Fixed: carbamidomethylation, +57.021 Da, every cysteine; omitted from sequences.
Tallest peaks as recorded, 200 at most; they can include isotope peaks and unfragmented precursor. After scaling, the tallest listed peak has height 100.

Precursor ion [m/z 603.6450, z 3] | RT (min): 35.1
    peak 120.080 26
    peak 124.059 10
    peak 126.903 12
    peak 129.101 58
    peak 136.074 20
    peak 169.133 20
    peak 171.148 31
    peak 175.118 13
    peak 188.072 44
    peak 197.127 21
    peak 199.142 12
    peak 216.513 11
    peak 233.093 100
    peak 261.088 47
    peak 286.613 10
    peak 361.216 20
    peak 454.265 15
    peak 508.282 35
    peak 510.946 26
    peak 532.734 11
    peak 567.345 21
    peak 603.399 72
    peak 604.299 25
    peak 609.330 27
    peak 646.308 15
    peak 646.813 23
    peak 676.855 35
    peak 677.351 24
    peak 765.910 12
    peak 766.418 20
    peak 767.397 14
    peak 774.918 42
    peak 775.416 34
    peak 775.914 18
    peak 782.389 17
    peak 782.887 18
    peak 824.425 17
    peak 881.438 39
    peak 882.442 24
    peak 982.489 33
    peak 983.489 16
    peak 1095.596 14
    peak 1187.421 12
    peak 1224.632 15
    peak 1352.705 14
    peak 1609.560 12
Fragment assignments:
175.118,y1
361.216,y3
508.282,y4
609.330,y5
767.397,y7
824.425,y8
881.438,y9
982.489,y10
1352.705,y13
676.855,y13^2
774.918,y15^2
261.088,b2
765.910,y15-H2O^2
233.093,a2
169.133,internal PV-CO
197.127,internal PV
454.265,internal EPVK
567.345,internal PVKEL
120.080,immonium F
677.351,y13^2 M+1
766.418,y15-H2O^2 M+1
775.416,y15^2 M+1
775.914,y15^2 M+2
882.442,y9 M+1
983.489,y10 M+1
Proposed peptide: MEPVKELTGGGTTFSVR - firm
Modifications: none
Molecular formula: C78H129N21O26S
Calculated monoisotopic mass: 1807.9138 Da
Explained intensity: 60%
Organism: Homo sapiens

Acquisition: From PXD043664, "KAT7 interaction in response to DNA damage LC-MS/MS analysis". Source species: Homo sapiens. Proteins were proteolysed with trypsin. MS2 spectra: HCD, acquired on Orbitrap Exploris 480.